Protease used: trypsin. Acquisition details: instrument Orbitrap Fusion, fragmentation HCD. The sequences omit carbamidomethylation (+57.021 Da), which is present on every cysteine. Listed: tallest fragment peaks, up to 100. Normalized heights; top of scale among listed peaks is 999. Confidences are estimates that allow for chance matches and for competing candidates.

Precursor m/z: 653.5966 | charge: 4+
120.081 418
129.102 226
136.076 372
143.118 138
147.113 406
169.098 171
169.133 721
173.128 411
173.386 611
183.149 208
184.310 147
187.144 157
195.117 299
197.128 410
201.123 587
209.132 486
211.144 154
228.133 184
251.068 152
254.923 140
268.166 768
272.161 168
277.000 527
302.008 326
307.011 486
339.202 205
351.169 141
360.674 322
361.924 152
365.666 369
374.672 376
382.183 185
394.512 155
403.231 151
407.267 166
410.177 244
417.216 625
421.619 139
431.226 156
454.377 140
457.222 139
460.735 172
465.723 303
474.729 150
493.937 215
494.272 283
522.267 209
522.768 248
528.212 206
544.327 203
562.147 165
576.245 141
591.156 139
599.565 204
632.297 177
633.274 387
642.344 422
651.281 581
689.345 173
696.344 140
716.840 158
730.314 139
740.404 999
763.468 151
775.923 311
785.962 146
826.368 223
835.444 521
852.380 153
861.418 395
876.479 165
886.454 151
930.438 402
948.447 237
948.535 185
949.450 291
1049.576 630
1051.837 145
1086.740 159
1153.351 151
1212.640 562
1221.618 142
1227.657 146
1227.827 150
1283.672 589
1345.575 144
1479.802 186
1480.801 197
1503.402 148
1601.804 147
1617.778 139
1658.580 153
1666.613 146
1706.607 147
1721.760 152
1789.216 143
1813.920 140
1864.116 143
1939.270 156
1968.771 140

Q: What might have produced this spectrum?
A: AGSGHPGSPISLAPVAYTLYQHFIK (99%)

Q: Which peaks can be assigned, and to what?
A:
120.081 imm. F
129.102 y1-H2O
136.076 imm. Y
147.113 y1
268.166 internal-APV
272.161 internal-SLA
339.202 internal-APVA
365.666 b9-H2O 2+
374.672 b9 2+
382.183 a5
407.267 y3
410.177 b5
431.226 internal-PVAY
465.723 b11-H2O 2+
474.729 b11 2+
493.937 y12 3+
494.272 y12 3+ isotope
522.267 b12-H2O 2+
522.768 b12-H2O 2+ isotope
544.327 y4
633.274 b8-H2O
642.344 y10 2+
651.281 b8
730.314 b9-H2O
740.404 y12 2+
775.923 y13 2+
835.444 y6
861.418 b10
930.438 b11-H2O
948.447 b11
948.535 y7
1049.576 y8
1212.640 y9
1283.672 y10
1479.802 y12
1480.801 y12 isotope